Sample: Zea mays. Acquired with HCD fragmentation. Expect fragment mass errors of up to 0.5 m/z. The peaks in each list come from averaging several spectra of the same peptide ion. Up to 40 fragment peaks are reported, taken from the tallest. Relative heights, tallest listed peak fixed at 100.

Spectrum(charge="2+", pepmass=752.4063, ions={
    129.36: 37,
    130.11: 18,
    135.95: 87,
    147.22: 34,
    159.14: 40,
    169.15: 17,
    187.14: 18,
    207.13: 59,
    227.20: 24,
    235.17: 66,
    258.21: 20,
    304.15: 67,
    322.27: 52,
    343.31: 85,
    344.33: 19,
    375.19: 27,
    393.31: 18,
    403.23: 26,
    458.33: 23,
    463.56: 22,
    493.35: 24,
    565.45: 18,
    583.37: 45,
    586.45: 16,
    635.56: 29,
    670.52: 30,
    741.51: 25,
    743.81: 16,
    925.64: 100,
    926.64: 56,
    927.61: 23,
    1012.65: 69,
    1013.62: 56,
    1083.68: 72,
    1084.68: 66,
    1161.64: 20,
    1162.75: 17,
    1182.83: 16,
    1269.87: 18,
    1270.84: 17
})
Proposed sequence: YASVASPEIKDPVK 99%
Modifications: none
Theoretical neutral mass: 1502.7981 Da
Share of listed intensity explained: 64%
Bonds covered: 9 of 13
Order not shown by the fragments: Y1-A2, P7-I9, P12-V13
Explained peaks: 147.22 = y(1), 207.13 = a(2), 235.17 = b(2), 304.15 = b(3)-H2O, 322.27 = b(3), 343.31 = y(3), 393.31 = a(4), 403.23 = b(4)-H2O, 458.33 = y(4), 463.56 = y(8)^2, 586.45 = y(5), 635.56 = y(12)^2, 743.81 = precursor-H2O^2, 925.64 = y(8), 926.64 = y(8)+i, 1012.65 = y(9), 1013.62 = y(9)+i, 1083.68 = y(10), 1161.64 = b(11), 1162.75 = b(11)+i, 1182.83 = y(11), 1269.87 = y(12), 1270.84 = y(12)+i